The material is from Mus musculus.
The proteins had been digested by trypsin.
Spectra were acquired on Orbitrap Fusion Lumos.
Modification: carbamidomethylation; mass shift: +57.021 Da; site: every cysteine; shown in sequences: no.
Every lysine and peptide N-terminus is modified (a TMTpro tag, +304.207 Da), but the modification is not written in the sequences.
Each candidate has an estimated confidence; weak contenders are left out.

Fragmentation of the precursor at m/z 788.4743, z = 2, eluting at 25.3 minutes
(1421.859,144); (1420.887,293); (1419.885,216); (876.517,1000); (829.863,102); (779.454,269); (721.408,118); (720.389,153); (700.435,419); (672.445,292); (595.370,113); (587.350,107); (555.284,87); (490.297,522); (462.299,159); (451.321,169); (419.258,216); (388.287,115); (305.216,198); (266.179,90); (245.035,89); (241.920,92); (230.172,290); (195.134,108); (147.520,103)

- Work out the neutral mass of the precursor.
  From (m/z − 1.00728) × 2 we get 1574.934 Da.

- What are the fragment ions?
  y1 +K (451.321) | y3 +GS (595.370) | y5 +PS (779.454) | y6 +P (876.517) | b2 +GG (419.258) | b3 +A (490.297) | b4 +P (587.350) | b5 +L (700.435) | a3 (462.299) | whole tag (305.216)

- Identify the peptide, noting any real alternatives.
  GGAPLPPSGSK, 99%

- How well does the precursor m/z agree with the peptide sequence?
  m/z (calc) = 788.4711; error = +4.0 ppm.

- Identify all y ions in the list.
  y1, y3, y5 and y6.

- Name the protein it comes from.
  Vesicular inhibitory amino acid transporter (Slc32a1, O35633), residues 88 to 98.